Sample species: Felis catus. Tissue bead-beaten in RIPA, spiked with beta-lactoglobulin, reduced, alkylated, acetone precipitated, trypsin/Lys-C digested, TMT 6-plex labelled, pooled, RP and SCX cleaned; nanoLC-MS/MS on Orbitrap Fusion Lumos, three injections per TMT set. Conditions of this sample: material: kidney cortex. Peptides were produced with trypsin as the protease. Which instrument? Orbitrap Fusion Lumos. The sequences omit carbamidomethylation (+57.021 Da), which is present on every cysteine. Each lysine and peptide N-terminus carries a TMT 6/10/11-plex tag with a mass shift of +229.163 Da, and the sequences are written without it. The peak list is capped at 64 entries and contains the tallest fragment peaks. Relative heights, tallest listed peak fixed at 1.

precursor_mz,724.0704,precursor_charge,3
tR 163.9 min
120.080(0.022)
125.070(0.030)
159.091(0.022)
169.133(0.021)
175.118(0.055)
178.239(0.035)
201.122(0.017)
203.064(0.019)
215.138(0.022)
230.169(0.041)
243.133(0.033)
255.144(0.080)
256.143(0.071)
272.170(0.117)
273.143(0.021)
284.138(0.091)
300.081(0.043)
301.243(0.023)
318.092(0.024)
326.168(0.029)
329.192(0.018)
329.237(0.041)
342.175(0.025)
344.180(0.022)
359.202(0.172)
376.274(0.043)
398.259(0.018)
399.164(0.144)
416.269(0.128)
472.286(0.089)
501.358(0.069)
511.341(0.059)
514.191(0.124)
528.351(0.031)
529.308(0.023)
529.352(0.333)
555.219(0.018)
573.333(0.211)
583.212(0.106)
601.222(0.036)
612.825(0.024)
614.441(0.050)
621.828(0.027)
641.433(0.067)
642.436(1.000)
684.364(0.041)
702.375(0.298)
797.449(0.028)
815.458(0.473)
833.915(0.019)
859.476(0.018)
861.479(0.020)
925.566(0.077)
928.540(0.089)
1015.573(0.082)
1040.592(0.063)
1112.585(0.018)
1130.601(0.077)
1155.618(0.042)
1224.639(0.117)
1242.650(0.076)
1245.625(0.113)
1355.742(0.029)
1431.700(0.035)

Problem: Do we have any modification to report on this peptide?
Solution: None to report.

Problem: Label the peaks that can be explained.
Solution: y1 at 175.118 | y2 at 272.170 | y3 at 359.202 | y4 at 472.286 | y5 at 573.333 | y6 at 702.375 | y7 at 815.458 | y8 at 928.540 | y9 at 1015.573 | y10 at 1130.601 | y11 at 1245.625 | y12 at 1431.700 | b1 at 329.237 | b2 at 416.269 | b3 at 529.352 | b4 at 642.436 | b6 at 925.566 | b7 at 1040.592 | b8 at 1155.618 | b9 at 1242.650 | b10 at 1355.742 | y2-NH3 at 255.144 | y3-NH3 at 342.175 | y6-H2O at 684.364 | y7-H2O at 797.449 | y10-H2O at 1112.585 | b2-H2O at 398.259 | b3-H2O at 511.341 | b9-H2O at 1224.639 | a1 at 301.243 | a3 at 501.358 | a4 at 614.441 | int(SI) at 201.122 | int(DS) at 203.064 | int(TL) at 215.138 | int(LE) at 243.133 | int(PW-CO) at 256.143 | int(PW) at 284.138 | int(DDS-H2O) at 300.081 | int(DDS) at 318.092 | int(LET-H2O) at 326.168 | int(LET) at 344.180 | int(PWD) at 399.164 | int(PWDD) at 514.191 | int(PWDDS) at 601.222 | imm W at 159.091 | tag ion at 230.169

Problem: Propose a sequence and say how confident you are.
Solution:
* VSILPWDDSILETLSPR: confident

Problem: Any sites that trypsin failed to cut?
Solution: None.

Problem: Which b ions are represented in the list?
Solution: b1, b2, b3, b4, b6, b7, b8, b9 and b10.

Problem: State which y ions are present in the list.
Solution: y1, y2, y3, y4, y5, y6, y7, y8, y9, y10, y11 and y12.